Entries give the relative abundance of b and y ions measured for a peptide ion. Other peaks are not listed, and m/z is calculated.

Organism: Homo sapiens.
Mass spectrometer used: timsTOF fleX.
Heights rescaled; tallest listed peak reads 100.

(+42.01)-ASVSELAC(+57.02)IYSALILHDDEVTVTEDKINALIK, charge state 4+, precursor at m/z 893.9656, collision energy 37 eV
201.087 : 100 <b2> | 260.197 : 32 <y2> | 300.155 : 62 <b3> | 387.187 : 62 <b4> |
516.230 : 54 <b5> | 558.361 : 94 <y5> | 629.314 : 73 <b6> | 700.351 : 55 <b7> |
914.567 : 51 <y8> | 1027.044 : 82 <y18 2+> | 1083.586 : 69 <y19 2+> | 1140.128 : 54 <y20 2+> |
1219.163 : 44 <y22 2+> | 1300.695 : 70 <y23 2+>

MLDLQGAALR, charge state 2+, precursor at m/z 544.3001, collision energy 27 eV
245.132 : 16 <b2> | 359.240 : 26 <y3> | 360.159 : 22 <b3> | 430.277 : 45 <y4> |
473.243 : 22 <b4> | 487.299 : 36 <y5> | 601.301 : 23 <b5> | 615.357 : 77 <y6> |
658.323 : 22 <b6> | 728.441 : 37 <y7> | 729.360 : 7 <b7> | 800.397 : 15 <b8> |
843.468 : 100 <y8> | 956.552 : 30 <y9>

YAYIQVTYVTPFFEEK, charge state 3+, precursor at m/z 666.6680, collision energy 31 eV
235.108 : 26 <b2> | 398.171 : 14 <b3> | 398.697 : 47 <y6 2+> | 449.221 : 41 <y7 2+> |
511.255 : 25 <b4> | 552.266 : 28 <y4> | 580.287 : 48 <y9 2+> | 639.314 : 30 <b5> |
699.335 : 9 <y5> | 738.382 : 25 <b6> | 744.374 : 43 <y12 2+> | 796.388 : 100 <y6> |
839.430 : 22 <b7> | 897.435 : 28 <y7> | 996.504 : 25 <y8> | 1002.493 : 32 <b8> |
1101.562 : 10 <b9> | 1159.567 : 4 <y9> | 1202.609 : 30 <b10> | 1260.615 : 9 <y10> |
1359.683 : 6 <y11>

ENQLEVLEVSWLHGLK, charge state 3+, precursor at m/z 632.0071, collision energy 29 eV
454.277 : 33 <y4> | 485.235 : 32 <b4> | 534.795 : 51 <y9 2+> | 567.361 : 41 <y5> |
591.338 : 100 <y10 2+> | 640.872 : 33 <y11 2+> | 705.393 : 59 <y12 2+> | 713.346 : 43 <b6> |
753.441 : 38 <y6> | 761.935 : 28 <y13 2+> | 825.964 : 24 <y14 2+> | 840.473 : 27 <y7> |
939.541 : 19 <y8> | 1068.584 : 30 <y9> | 1181.668 : 42 <y10>

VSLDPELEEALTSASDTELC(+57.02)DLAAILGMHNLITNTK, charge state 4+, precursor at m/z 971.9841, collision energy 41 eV
415.219 : 81 <b4> | 512.271 : 72 <b5> | 748.916 : 100 <y14 2+> | 754.398 : 28 <b7> |
805.458 : 66 <y15 2+> | 862.972 : 88 <y16 2+> | 883.441 : 40 <b8> | 940.521 : 55 <y8> |
942.987 : 70 <y17 2+> | 999.529 : 77 <y18 2+> | 1012.483 : 61 <b9> | 1064.050 : 61 <y19 2+> |
1083.520 : 80 <b10> | 1114.574 : 93 <y20 2+> | 1128.583 : 11 <y10> | 1172.088 : 49 <y21 2+> |
1196.604 : 28 <b11> | 1215.604 : 62 <y22 2+> | 1241.667 : 24 <y11> | 1251.122 : 83 <y23 2+> |
1294.638 : 43 <y24 2+>

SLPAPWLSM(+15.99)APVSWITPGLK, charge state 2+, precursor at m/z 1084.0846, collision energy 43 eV
260.197 : 27 <y2> | 298.176 : 26 <b3> | 369.213 : 71 <b4> | 414.271 : 100 <y4> |
466.266 : 24 <b5> | 515.319 : 97 <y5> | 628.403 : 48 <y6> | 652.345 : 54 <b6> |
765.429 : 68 <b7> | 814.482 : 37 <y7> | 852.461 : 36 <b8> | 901.514 : 46 <y8> |
999.497 : 76 <b9> | 1000.583 : 16 <y9> | 1070.534 : 49 <b10> | 1097.635 : 31 <y10> |
1168.672 : 19 <y11> | 1266.655 : 10 <b12> | 1315.708 : 10 <y12> | 1353.687 : 37 <b13> |
1402.740 : 52 <y13> | 1515.824 : 15 <y14> | 1539.766 : 11 <b14> | 1652.850 : 17 <b15>

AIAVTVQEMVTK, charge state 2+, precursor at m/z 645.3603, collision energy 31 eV
256.166 : 50 <b3> | 347.229 : 25 <y3> | 456.282 : 53 <b5> | 478.269 : 36 <y4> |
735.371 : 74 <y6> | 812.451 : 36 <b8> | 834.439 : 50 <y7> | 935.487 : 100 <y8> |
1034.555 : 41 <y9> | 1105.592 : 53 <y10>

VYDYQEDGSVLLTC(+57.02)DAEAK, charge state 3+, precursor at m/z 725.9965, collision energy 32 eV
454.213 : 60 <y8 2+> | 533.257 : 85 <y5> | 560.289 : 89 <y10 2+> | 669.288 : 53 <b5> |
693.287 : 55 <y6> | 794.335 : 100 <y7> | 907.419 : 38 <y8> | 913.357 : 32 <b7> |
1020.503 : 24 <y9> | 1057.411 : 47 <b9> | 1156.479 : 70 <b10> | 1269.563 : 52 <b11>

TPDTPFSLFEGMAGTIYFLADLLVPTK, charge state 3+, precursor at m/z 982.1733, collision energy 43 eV
345.213 : 100 <y3> | 415.182 : 43 <b4> | 444.282 : 70 <y4> | 557.366 : 64 <y5> |
659.304 : 33 <b6> | 670.450 : 45 <y6> | 696.911 : 45 <y12 2+> | 746.336 : 23 <b7> |
785.477 : 18 <y7> | 856.514 : 71 <y8> | 859.420 : 55 <b8> | 969.598 : 30 <y9> |
1006.488 : 18 <b9> | 1043.550 : 62 <y19 2+> | 1116.666 : 40 <y10> | 1135.531 : 33 <b10> |
1192.552 : 7 <b11> | 1279.730 : 50 <y11> | 1323.593 : 33 <b12> | 1392.814 : 15 <y12> |
1394.630 : 31 <b13> | 1451.651 : 17 <b14> | 1550.883 : 17 <y14> | 1552.699 : 6 <b15> |
1665.783 : 24 <b16>

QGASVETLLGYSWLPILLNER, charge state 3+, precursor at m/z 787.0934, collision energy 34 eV
418.204 : 23 <y3> | 427.758 : 30 <y7 2+> | 443.225 : 27 <b5> | 484.300 : 18 <y8 2+> |
531.289 : 23 <y4> | 572.267 : 11 <b6> | 577.340 : 20 <y9 2+> | 644.373 : 19 <y5> |
673.315 : 17 <b7> | 730.898 : 40 <y12 2+> | 757.457 : 30 <y6> | 786.399 : 15 <b8> |
854.509 : 100 <y7> | 894.506 : 25 <y15 2+> | 899.483 : 22 <b9> | 956.505 : 22 <b10> |
967.594 : 46 <y8> | 1116.107 : 14 <y20 2+> | 1119.568 : 18 <b11> | 1153.673 : 21 <y9> |
1206.600 : 18 <b12> | 1240.705 : 19 <y10> | 1392.679 : 4 <b13> | 1403.768 : 15 <y11> |
1505.763 : 18 <b14>

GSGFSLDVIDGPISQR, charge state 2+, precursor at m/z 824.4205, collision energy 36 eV
390.210 : 83 <y3> | 436.183 : 79 <b5> | 657.368 : 77 <y6> | 772.395 : 43 <y7> |
876.446 : 60 <b9> | 885.479 : 32 <y8> | 984.547 : 53 <y9> | 1048.495 : 10 <b11> |
1099.574 : 47 <y10> | 1212.658 : 100 <y11>

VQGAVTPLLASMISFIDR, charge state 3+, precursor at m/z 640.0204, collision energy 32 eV
285.156 : 37 <b3> | 356.193 : 36 <b4> | 403.230 : 42 <y3> | 455.261 : 63 <b5> |
550.298 : 92 <y4> | 556.309 : 47 <b6> | 637.330 : 72 <y5> | 653.362 : 52 <b7> |
732.400 : 38 <y13 2+> | 750.414 : 96 <y6> | 766.446 : 65 <b8> | 879.530 : 29 <b9> |
881.455 : 78 <y7> | 968.487 : 100 <y8> | 1037.599 : 63 <b11> | 1039.524 : 71 <y9> |
1152.608 : 20 <y10>

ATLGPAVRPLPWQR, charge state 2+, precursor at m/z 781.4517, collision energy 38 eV
586.310 : 100 <y4> | 610.356 : 83 <b7> | 766.457 : 98 <b8> | 796.446 : 69 <y6> |
976.594 : 88 <b10> | 1219.706 : 68 <y10>